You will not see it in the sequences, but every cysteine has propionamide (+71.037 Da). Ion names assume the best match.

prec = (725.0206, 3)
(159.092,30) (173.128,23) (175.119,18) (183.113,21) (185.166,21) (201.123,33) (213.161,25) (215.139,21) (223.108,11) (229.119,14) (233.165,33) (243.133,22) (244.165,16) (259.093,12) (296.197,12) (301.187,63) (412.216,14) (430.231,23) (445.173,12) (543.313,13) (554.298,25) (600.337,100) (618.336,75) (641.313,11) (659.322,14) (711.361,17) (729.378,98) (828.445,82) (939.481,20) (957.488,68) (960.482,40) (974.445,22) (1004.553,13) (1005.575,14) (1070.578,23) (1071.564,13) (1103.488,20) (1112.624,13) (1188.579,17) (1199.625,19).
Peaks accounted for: 244.165 y2 +PK; 301.187 y3 +G; 430.231 y4 +E; 543.313 y5 +L; 600.337 y6 +G; 729.378 y7 +E; 828.445 y8 +V; 957.488 y9 +E; 1070.578 y10 +L; 1199.625 y11 +E; 201.123 b2 +VT; 659.322 b6; 974.445 b8 +WE; 1103.488 b9 +E; 412.216 y4-H2O; 711.361 y7-H2O; 939.481 y9-H2O; 183.113 b2-H2O; 296.197 b3-H2O; 641.313 b6-H2O; 173.128 a2; 215.139 TL internal; 229.119 EV internal; 243.133 EL internal; 259.093 EE internal; 445.173 EEW internal; 159.092 immonium W
Top candidate: VTLSEEWEELEVEGLEGPK (confident, 99%)
Formula: C96H149N21O36
Calculated mass: 2172.0474 Da
Precursor error: -3.4 ppm
Organism: Bos taurus
Order not fixed by the main ion series: V1-T2, L3-E6, W7-E8, P18-K19

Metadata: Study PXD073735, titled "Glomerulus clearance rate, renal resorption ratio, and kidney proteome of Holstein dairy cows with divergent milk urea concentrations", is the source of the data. The sample was sourced from Bos taurus. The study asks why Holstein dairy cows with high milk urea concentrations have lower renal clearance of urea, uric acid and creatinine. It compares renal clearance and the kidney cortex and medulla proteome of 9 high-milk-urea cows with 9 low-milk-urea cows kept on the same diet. Sample conditions: strain: German Holstein; material: kidney cortex and medulla; medium: total mixed ration, 15% crude protein. The peptides come from proteins digested with trypsin. For these measurements the instrument was Q Exactive HF.